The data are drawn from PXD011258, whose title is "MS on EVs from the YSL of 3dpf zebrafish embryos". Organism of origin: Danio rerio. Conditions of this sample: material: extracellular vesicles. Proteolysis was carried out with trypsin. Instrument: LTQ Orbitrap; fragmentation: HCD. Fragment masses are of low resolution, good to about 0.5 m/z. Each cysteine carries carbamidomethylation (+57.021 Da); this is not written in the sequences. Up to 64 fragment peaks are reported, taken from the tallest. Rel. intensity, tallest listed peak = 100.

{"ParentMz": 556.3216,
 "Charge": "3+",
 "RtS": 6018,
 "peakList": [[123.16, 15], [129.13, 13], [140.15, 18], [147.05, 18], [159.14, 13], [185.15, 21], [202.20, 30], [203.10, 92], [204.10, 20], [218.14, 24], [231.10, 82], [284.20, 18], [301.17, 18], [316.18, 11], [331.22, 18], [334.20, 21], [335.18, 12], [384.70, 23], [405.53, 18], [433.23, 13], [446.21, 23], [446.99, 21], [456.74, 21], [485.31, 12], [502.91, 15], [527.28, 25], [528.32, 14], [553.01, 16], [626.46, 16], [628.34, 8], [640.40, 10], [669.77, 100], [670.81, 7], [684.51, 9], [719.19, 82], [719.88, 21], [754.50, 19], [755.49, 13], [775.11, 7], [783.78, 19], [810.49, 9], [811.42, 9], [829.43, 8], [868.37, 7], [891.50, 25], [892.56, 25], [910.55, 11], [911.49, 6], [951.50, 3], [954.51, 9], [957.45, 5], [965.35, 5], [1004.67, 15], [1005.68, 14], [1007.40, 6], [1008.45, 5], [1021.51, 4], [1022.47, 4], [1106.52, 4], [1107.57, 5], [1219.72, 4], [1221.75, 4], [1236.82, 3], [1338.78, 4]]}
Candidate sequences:
1) TEVSFVIHNLPVLAK (prob. 99%)
Cleavages seen: 11 of 14
Observed mass: 1665.943 Da
Order not shown by the fragments: S4-V6, P11-V12
Peak annotations: 669.77 -> y(12)²⁺ | 203.10 -> a(2) | 231.10 -> b(2) | 719.19 -> y(13)²⁺ | 527.28 -> y(5) | 891.50 -> y(8) | 218.14 -> y(2) | 446.21 -> y(8)²⁺ | 783.78 -> y(14)²⁺ | 754.50 -> y(7) | 331.22 -> y(3) | 147.05 -> y(1) | 1004.67 -> y(9) | 502.91 -> y(9)²⁺ | 129.13 -> y(1)-H2O | 640.40 -> y(6) | 1219.72 -> b(11)-H2O